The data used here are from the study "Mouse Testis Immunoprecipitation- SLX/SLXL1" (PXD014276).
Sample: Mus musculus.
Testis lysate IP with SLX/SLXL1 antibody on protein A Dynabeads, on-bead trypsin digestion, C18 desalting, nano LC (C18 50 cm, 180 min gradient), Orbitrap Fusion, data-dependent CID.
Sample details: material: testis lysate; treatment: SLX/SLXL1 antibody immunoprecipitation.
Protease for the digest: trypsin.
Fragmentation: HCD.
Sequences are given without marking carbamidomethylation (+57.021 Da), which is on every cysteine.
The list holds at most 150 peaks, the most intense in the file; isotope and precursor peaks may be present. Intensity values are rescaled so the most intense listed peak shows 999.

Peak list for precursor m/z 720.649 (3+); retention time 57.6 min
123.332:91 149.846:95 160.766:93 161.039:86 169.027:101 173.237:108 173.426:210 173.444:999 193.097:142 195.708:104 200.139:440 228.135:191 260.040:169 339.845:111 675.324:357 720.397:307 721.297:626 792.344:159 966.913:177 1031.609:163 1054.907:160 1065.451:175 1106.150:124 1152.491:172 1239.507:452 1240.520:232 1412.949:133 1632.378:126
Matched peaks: y5 675.324 | y8 +TCE 1065.451 | y9 +S 1152.491 | y10 +S 1239.507 | y14^2 792.344 | y17^2 +GYE 966.913 | b2 +NI 228.135 | a2 200.139 | y10 isotope 1240.520
Proposed sequence: NIGYESASVSSTCEPCKN(deam)R
Certainty: 85%
Other candidates: something else 15%
Source protein: Pericentriolar material 1 protein (Pcm1, Q9R0L6); Protein positions: 1310-1328; Precursor neutral mass: 2158.925 Da